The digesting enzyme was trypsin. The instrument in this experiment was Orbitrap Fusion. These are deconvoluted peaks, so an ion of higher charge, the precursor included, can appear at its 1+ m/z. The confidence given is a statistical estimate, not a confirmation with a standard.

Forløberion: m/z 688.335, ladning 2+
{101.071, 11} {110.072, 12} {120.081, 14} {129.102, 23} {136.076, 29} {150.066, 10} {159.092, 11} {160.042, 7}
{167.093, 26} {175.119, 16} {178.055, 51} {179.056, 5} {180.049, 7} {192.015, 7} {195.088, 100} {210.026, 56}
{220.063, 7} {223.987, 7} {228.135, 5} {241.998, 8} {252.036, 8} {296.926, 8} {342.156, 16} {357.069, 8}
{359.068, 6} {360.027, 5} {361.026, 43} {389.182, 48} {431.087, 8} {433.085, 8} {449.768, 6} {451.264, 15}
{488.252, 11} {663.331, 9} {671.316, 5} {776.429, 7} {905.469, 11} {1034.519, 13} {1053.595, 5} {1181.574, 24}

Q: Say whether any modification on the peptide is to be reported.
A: No modifications to list.

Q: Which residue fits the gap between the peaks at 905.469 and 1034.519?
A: The step is 129.050; glutamate (E) has residue mass 129.043 and matches it.

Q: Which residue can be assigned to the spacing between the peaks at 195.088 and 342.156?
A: gap=147.068; residue=phenylalanine (F); residue mass=147.068

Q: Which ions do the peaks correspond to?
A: y1 = 175.12, y3 = 451.26, y6 = 776.43, y7 = 905.47, y8 = 1034.52, y9 = 1181.57, b2 = 195.09, b3 = 342.16, a2 = 167.09, imm. H = 110.07, imm. F = 120.08, imm. Y = 136.08

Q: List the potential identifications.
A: GHFEELPDYLR (confidence 0.99)

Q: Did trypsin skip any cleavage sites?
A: No.